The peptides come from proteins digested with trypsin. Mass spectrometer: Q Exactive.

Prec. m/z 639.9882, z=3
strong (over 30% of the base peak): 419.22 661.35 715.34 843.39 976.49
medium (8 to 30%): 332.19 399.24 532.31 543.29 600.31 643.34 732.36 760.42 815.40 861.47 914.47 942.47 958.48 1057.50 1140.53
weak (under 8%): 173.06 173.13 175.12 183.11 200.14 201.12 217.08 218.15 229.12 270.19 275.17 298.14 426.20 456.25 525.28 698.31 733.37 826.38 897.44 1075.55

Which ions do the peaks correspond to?
y2	218.15
y3	275.17
y4	332.19
y5	419.22
y6	532.31
y7	661.35
y8	760.42
y9	861.47
y10	976.49
y11	1075.55
b2	270.19
b3	399.24
b4	456.25
b5	543.29
b6	600.31
b7	715.34
b8	843.39
b9	942.47
b10	1057.50
y2-H2O	200.14
y2-NH3	201.12
y7-H2O	643.34
y10-H2O	958.48
b5-H2O	525.28
b7-NH3	698.31
b11-H2O	1140.53
a8	815.40
a9	914.47
int. GD	173.06
int. DT	217.08
int. VE	229.12

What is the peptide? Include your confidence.
  RIEGSGDQVDTVELSGGAK: 99%

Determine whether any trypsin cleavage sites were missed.
Number missed: 1, directly after R1.